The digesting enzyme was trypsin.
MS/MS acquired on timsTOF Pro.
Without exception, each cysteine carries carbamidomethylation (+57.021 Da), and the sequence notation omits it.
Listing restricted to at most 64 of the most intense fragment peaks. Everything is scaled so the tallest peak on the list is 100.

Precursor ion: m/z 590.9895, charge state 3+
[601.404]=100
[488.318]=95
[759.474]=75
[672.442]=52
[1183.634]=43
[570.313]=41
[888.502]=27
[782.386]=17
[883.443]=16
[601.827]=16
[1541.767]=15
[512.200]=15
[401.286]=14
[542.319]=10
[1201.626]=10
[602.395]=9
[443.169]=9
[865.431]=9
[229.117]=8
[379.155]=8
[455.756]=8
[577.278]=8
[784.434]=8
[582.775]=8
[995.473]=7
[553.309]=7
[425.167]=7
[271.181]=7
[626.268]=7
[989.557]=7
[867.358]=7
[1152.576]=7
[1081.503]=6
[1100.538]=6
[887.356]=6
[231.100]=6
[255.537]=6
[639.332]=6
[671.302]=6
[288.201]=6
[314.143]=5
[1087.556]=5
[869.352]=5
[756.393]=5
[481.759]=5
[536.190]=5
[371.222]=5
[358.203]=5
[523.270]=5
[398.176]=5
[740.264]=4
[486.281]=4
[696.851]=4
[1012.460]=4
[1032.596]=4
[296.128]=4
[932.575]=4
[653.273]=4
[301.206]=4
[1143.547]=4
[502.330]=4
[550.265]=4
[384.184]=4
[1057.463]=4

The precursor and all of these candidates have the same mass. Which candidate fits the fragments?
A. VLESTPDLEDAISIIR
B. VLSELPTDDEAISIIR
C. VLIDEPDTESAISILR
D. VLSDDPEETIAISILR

C.

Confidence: 99%
Peak identities:
| m/z | ion |
|---|---|
| 229.117 | internal ID |
| 271.181 | y2-NH3 |
| 288.201 | y2 |
| 301.206 | y5 2+ |
| 401.286 | y3 |
| 486.281 | y9-H2O 2+ |
| 488.318 | y4 |
| 542.319 | a5 |
| 570.313 | b5 |
| 601.404 | y5 |
| 672.442 | y6 |
| 759.474 | y7 |
| 782.386 | b7 |
| 865.431 | b8-H2O |
| 883.443 | b8 |
| 888.502 | y8 |
| 989.557 | y9 |
| 1081.503 | b10-H2O |
| 1087.556 | y10-NH3 |
| 1183.634 | y11-H2O |
| 1201.626 | y11 |
| 1541.767 | y14-NH3 |